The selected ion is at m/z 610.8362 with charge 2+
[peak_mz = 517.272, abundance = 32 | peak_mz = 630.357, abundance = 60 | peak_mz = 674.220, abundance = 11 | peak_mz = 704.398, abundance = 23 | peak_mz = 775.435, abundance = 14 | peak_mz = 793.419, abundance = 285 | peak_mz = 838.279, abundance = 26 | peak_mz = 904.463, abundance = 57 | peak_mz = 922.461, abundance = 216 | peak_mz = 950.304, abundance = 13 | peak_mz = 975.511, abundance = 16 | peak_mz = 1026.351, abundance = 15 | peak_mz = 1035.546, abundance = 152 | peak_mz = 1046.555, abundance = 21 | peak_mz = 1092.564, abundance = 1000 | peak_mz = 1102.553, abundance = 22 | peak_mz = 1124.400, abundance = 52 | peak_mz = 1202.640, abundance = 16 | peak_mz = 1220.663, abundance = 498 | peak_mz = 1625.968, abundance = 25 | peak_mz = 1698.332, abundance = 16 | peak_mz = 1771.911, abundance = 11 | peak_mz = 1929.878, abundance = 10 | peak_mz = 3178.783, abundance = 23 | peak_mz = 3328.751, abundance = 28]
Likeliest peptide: KGIEYLAEAAR (0.99)
Chemical formula: C54H89N15O17 | Calculated mass: 1219.6561 Da | Precursor error: +1.4 ppm | Explained intensity: 88% | Bonds covered: 9 of 10 | Protein's organism: Clostridioides difficile | Observed mass: 1219.658 Da | Peptide ends: one end was not made by the enzyme | Order not fixed by the main ion series: E8-A9
Peaks accounted for: y5 = 517.272, y6 = 630.357, b6 = 704.398, b7 = 775.435, y7 = 793.419, y8 = 922.461, b9 = 975.511, y9 = 1035.546, b10 = 1046.555, y10 = 1092.564, prec = 1220.663

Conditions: Origin (species): Clostridioides difficile 630. The study compares the proteomes of Peptoclostridium difficile vegetative cells and spores. 15N-labelled vegetative cells are mixed with unlabelled spores for relative quantification of proteins shared or specific to each cell form. Sample conditions: strain: 630; method: 15N metabolic labelling; ZIC-HILIC fractionation; nanoLC FT-ICR MS/MS. The digest was prepared with trypsin.